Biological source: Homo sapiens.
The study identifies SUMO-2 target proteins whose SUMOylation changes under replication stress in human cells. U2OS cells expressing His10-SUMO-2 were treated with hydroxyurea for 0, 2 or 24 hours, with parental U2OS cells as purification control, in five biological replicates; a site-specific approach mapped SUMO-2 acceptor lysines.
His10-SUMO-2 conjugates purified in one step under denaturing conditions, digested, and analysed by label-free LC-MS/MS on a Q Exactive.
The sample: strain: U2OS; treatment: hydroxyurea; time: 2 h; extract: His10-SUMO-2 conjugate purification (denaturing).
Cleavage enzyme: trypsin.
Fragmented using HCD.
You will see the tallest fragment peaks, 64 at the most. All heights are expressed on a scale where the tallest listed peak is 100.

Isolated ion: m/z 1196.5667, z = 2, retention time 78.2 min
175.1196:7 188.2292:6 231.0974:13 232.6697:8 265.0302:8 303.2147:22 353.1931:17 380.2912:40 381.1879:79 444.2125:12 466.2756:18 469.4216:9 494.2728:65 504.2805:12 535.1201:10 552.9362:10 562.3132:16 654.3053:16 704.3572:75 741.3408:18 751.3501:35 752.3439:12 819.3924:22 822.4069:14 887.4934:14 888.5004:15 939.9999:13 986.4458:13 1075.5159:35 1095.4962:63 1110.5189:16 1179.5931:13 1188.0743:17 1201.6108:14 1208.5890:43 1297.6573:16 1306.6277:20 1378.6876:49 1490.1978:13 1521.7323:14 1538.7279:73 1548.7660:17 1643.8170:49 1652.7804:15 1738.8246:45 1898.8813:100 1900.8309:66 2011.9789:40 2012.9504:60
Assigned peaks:
175.1196  y1
353.1931  a4
381.1879  b4
466.2756  a5
494.2728  b5
504.2805  y4
654.3053  b6
704.3572  y6
741.3408  b7
819.3924  y7
1095.4962  y9
1110.5189  y19++
1188.0743  p-NH3++
1208.5890  y10
1297.6573  b12
1378.6876  y12
1538.7279  y13
1738.8246  y15
1898.8813  y16
2011.9789  y17
Match: TAAHIC(+57.02)SIC(+57.02)GLLFEDAESLER, 0.99
Chemical formula: C101H162N28O35S2
Mass error: -0.4 ppm
Protein: Zinc finger protein 646 (ZNF646, O15015)
Residues: 572-592
Taxon: Homo sapiens
Observed mass: 2391.119 Da
Residues the ladder does not order: T1-A2, A3-H4, G10-L11, F13-E14, A16-E17, S18-E20